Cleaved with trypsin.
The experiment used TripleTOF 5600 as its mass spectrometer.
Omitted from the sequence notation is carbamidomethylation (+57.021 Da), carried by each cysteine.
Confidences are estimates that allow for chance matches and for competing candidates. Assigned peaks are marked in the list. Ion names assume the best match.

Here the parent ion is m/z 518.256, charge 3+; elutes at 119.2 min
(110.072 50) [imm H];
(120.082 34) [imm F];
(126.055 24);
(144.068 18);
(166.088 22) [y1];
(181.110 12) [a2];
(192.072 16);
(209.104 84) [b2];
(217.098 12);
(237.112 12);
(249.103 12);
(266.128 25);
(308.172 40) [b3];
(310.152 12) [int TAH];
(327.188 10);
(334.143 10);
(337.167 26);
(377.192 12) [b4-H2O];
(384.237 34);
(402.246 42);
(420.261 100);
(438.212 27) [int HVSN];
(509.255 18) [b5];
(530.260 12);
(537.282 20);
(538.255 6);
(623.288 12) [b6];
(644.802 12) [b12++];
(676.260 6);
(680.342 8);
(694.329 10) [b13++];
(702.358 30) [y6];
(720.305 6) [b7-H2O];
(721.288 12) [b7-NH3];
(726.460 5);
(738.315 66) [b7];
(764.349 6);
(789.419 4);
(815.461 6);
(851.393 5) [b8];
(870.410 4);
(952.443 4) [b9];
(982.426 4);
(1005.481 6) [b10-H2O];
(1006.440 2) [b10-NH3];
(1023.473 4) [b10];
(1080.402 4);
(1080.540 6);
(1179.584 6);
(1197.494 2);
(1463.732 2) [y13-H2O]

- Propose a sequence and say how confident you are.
  AHVSNNDITAHQVF
Posterior probability: 99%

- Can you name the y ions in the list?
  y1 and y6.

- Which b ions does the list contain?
  b2, b3, b5, b6, b7, b8, b9, b10, b12 and b13.